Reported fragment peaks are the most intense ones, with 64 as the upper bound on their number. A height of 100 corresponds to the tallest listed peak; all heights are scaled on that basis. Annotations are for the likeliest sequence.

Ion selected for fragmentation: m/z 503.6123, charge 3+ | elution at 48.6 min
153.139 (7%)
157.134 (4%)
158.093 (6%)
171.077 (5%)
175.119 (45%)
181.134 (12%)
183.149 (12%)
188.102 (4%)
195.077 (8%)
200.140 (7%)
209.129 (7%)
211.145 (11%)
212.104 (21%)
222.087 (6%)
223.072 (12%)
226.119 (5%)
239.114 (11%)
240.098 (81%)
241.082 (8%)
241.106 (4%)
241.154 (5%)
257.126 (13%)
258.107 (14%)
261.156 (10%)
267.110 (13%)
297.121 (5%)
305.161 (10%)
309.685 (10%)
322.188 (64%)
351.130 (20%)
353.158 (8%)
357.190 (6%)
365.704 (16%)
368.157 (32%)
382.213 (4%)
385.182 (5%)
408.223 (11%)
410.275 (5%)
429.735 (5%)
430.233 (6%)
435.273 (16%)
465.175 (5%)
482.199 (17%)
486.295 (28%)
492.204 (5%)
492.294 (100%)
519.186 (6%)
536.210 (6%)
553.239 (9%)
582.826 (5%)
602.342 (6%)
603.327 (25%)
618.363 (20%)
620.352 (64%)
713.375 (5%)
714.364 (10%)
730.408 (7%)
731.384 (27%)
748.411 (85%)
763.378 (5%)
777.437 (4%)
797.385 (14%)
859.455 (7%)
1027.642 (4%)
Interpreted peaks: 188.102 a2; 261.156 y2; 309.685 y5^2; 353.158 b3; 408.223 y3; 465.175 b4-NH3; 482.199 b4; 618.363 y5; 763.378 b7; 1027.642 y9
Sequence: NTHEPLAKPIFNK
Chance of being right: 90%
Competing matches: none in contention
Mods: none
Molecular formula: C69H109N19O19
Mass error: +0.2 ppm
Cleavages seen: 6 of 12
Source protein: Serine protease nudel (692672, A0A8R2C6P3)
Protein's organism: Bombyx mori
Neutral mass: 1507.815 Da
Residues whose order the peaks leave open: N1-H3, P5-A7, P9-I10, N12-K13
Likely co-fragmented peptide: EQQQGLFR (2+, m/z 503.26): 175.119 y1; 258.107 b2; 322.188 y2; 435.273 y3; 492.294 y4; 620.352 y5; 748.411 y6

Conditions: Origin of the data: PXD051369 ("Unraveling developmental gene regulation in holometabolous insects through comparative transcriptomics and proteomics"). Species: Bombyx mori. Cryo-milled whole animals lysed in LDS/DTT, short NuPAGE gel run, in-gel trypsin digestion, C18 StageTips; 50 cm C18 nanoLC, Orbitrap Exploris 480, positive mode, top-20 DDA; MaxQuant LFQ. The sample: material: whole animal; time: egg, freshly laid (white); stage: egg. Digestion of the proteins employed trypsin. Note that the data were acquired on Orbitrap Exploris 480 with HCD fragmentation.